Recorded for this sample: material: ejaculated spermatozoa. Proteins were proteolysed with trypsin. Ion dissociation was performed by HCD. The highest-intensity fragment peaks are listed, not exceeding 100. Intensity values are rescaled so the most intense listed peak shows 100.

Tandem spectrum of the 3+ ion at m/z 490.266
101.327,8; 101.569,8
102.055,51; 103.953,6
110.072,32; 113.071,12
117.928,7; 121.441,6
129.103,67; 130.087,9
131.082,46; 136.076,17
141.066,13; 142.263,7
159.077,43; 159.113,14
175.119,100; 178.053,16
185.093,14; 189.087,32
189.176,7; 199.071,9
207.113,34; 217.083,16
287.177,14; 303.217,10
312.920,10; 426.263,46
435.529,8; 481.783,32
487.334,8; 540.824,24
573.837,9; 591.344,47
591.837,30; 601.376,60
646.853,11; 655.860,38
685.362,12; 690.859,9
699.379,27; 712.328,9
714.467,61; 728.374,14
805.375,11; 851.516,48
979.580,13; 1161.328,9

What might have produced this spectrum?
ASETTQHINAIKR
Conf.: 99%

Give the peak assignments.
175.12 → y1
714.47 → y6
601.38 → y5
102.06 → imm. E
851.52 → y7
591.34 → y10++
131.08 → a2
426.26 → y7++
159.08 → b2
655.86 → y11++
110.07 → imm. H
481.78 → y8-NH3++
189.09 → int SE-CO
699.38 → y12++
540.82 → y9++
217.08 → int SE
141.07 → b2-H2O
979.58 → y8
646.85 → y11-H2O++
303.22 → y2
690.86 → y12-NH3++
199.07 → int SE-H2O
487.33 → y4

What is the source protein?
Kinesin-like protein KIF9 (KIF9, Q9HAQ2), residues 610 to 622.

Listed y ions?
y1, y2, y4, y5, y6, y7, y8, y9, y10, y11 and y12.

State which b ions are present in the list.
b2.